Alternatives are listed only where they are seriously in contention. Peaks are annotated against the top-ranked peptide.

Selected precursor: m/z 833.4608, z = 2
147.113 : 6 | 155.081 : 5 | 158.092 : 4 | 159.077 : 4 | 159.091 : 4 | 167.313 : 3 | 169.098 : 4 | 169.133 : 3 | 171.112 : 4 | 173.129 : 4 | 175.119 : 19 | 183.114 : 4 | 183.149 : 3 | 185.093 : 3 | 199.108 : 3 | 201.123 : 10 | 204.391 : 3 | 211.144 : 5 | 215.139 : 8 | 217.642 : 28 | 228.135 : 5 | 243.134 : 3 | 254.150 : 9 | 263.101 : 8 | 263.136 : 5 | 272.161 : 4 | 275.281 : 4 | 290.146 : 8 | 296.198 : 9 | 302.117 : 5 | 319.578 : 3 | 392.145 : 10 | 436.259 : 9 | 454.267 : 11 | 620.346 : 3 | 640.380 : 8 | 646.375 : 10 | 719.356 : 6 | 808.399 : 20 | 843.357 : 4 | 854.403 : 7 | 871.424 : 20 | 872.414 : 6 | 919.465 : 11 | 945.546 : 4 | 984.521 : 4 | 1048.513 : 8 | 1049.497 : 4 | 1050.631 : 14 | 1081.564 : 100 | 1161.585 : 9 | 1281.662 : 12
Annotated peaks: 175.119 y1; 290.146 y2; 871.424 y8; 1081.564 y10; 171.112 b2; 272.161 b3; 158.092 y1-NH3; 854.403 y8-NH3; 254.150 b3-H2O; 454.267 b5-H2O; 159.077 int(GT); 169.098 int(PA); 173.129 int(LS-CO); 183.114 int(LS-H2O); 183.149 int(LP-CO); 201.123 int(LS); 211.144 int(LP); 215.139 int(TL)
Best match: LGTLSLPLPPAQTSDR (very high)
Modifications: none; Explained intensity: 48%; Bonds covered: 6 of 15; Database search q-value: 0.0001; Organism: Homo sapiens

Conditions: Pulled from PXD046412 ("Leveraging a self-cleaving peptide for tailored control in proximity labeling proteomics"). Sample species: Homo sapiens. Experimental condition: material: cells; extract: streptavidin pull-down of biotinylated proteins. Enzymatic digestion was performed using trypsin. Mass spectrometer: Q Exactive HF. Peaks come from MaxQuant's processed lists, in which most multiply charged fragments are given as 1+.